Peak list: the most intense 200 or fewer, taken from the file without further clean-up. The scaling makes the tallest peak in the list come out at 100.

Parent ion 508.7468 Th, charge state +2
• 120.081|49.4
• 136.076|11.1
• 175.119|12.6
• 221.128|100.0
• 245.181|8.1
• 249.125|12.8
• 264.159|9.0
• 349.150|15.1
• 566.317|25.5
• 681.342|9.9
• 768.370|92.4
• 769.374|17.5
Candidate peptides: {"TFSDMFIR": 0.99}
PTMs: none
Chemical formula: C46H69N11O13S
Precursor error: -0.6 ppm
Matched intensity: 88%
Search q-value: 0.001
Source protein: Maltase-glucoamylase (MGAM, O43451)
Precursor neutral mass: 1015.479 Da
Matched peaks: {"175.12": "y1", "566.32": "y4", "681.34": "y5", "768.37": "y6", "249.13": "b2", "221.13": "a2", "120.08": "imm(F)", "769.37": "y6 13C"}

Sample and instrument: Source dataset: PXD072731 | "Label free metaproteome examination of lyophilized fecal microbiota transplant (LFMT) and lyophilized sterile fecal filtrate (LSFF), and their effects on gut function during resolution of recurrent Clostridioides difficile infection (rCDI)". Biological source: Homo sapiens. Proteolysis was carried out with trypsin. MS2 spectra: HCD, acquired on Orbitrap Exploris 480.